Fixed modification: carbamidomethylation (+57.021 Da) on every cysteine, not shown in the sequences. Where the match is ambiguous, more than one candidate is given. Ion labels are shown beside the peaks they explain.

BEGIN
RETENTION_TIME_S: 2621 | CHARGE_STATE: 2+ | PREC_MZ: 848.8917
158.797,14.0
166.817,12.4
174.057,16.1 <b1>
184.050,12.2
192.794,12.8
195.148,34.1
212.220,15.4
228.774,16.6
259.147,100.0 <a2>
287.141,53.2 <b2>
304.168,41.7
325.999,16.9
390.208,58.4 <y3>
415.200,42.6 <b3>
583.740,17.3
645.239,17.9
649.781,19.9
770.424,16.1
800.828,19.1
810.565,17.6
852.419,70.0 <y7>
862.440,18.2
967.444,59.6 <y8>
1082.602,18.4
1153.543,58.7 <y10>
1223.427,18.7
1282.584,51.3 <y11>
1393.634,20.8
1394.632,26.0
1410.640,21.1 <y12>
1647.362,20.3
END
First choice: [Delta:H(2)C(2)]-M[Oxidation]LQESVDSLFDNTR
P(correct): 90%
Precursor error: -5.0 ppm
Share of listed intensity explained: 57%
Bond coverage: 7 of 13

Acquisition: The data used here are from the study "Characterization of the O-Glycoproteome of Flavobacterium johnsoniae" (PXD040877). Sample origin: Flavobacterium johnsoniae UW101. Conditions of this sample: strain: UW101; material: soluble fraction; extract: SDS-PAGE gel bands, trypsin digest. The protease here was trypsin. Tandem mass spectra were obtained on Orbitrap Fusion Lumos.